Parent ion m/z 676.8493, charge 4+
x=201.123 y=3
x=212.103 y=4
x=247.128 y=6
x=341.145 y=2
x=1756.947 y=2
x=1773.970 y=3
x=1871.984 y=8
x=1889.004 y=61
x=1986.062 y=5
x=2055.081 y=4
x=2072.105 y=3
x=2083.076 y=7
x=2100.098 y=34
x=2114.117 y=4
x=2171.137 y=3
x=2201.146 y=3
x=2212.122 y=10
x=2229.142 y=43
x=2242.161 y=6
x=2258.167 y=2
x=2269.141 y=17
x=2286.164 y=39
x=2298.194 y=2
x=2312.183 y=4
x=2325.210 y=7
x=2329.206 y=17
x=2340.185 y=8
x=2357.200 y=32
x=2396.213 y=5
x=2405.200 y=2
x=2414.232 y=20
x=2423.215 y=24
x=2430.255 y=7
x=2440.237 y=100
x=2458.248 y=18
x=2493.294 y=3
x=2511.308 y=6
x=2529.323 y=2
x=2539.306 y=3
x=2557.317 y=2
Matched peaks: 201.12 int. TV, 212.10 int. NP, 247.13 y2, 341.15 int. PNE, 1756.95 b16-H2O, 1871.98 b17-NH3, 1889.00 b17, 1986.06 b18, 2072.11 a19, 2083.08 b19-NH3, 2100.10 b19, 2201.15 a20, 2212.12 b20-NH3, 2229.14 b20, 2258.17 a21, 2269.14 b21-NH3, 2286.16 b21, 2329.21 a22, 2340.19 b22-NH3, 2357.20 b22, 2430.26 a23, 2440.24 b23-H2O, 2458.25 b23, 2529.32 a24, 2539.31 b24-H2O, 2557.32 b24
Candidate: DGGIIRRTKRKGEGYSNPNEGATVE
Conf.: 90%
Elemental formula: C112H186N38O40; Calculated mass: 2703.3689 Da; Share of listed intensity explained: 82%; Bonds covered: 8 of 24; Protein match: Peptidyl-prolyl cis-trans isomerase FKBP5 (FKBP5, Q13451); Observed mass: 2703.368 Da; Order not fixed by the main ion series: D1-N17

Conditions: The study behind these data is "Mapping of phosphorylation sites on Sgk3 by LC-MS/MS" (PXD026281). Source organism: Homo sapiens. Sample conditions: strain: HEK 293T cells (expression host); material: purified recombinant Sgk3 protein; extract: GluC digest. Protease for the digest: Glu-C. Instrument = Q Exactive. Processing: isotope clusters collapsed and converted to charge 1; other peaks left as measured.